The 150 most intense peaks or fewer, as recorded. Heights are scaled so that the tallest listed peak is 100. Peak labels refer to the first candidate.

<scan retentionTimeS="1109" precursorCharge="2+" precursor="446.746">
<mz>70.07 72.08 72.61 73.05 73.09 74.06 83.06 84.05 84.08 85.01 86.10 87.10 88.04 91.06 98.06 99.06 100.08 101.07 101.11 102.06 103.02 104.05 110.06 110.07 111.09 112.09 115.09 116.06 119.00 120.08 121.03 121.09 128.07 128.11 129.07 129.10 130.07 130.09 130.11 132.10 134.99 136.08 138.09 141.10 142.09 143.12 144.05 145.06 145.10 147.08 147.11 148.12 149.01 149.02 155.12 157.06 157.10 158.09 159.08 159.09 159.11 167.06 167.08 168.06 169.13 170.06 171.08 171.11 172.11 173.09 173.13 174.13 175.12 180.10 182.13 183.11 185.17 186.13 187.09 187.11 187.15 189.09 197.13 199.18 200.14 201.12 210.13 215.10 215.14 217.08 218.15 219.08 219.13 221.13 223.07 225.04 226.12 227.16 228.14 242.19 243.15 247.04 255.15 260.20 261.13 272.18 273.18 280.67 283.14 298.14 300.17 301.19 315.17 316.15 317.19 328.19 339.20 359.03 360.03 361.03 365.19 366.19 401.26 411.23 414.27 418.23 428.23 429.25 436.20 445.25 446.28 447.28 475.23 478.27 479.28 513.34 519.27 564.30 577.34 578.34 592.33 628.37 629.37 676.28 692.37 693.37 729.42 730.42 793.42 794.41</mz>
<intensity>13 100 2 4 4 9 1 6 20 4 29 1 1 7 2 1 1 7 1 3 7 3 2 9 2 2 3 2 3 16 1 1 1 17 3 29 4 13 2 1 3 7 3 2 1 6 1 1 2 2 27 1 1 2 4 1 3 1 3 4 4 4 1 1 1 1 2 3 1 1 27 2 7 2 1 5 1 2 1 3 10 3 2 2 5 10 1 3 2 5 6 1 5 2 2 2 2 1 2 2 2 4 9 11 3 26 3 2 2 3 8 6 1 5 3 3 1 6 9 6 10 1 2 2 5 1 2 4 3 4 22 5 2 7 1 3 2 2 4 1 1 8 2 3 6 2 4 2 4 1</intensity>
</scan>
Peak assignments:
immonium V 72.08
immonium V iso1 73.09
immonium T 74.06
immonium K-NH3 84.08
immonium L/I 86.10
immonium L/I iso1 87.10
immonium D 88.04
immonium K 101.11
immonium M 104.05
y1-H2O 129.10
y1-NH3 130.09
y1-H2O iso1 130.11
y1 147.11
y1 iso1 148.12
a2 173.13
a2 iso1 174.13
b2-H2O 183.11
y2-H2O 200.14
b2 201.12
y2 218.15
b3-H2O 298.14
y3-CH4SO 301.19
b3 316.15
internal DVI 328.19
y3 365.19
y3 iso1 366.19
y4-CH4SO 414.27
internal DVIM[+15.9949] 475.23
y4 478.27
y4 iso1 479.28
y5-CH4SO 513.34
y5 577.34
y5 iso1 578.34
y6-CH4SO 628.37
y6-CH4SO iso1 629.37
y6 692.37
y6 iso1 693.37
y7-CH4SO 729.42
y7-CH4SO iso1 730.42
y7 793.42
y7 iso1 794.41
Sequence: VTDVIM[+15.9949]AK
How sure: 0.99
Molecular formula: C38H69N9O13S
Calculated mass: 891.4736 Da
Matched intensity: 48%
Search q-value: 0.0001
Source protein: Putative inosine-5'-monophosphate dehydrogenase related protein II (PAB2191, Q1Q1N9)
Position in protein: 2-9
Species: Kuenenia stuttgartiensis
Observed mass: 891.477 Da
Order not fixed by the main ion series: none

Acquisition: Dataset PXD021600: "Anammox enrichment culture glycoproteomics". Species listed for the study: Candidatus Kuenenia stuttgartensis and Candidatus Brocadia sapporoensis. Recorded for this sample: material: enrichment culture biomass. Protein cleavage by trypsin. Mass spectrometer Q Exactive, fragmentation HCD.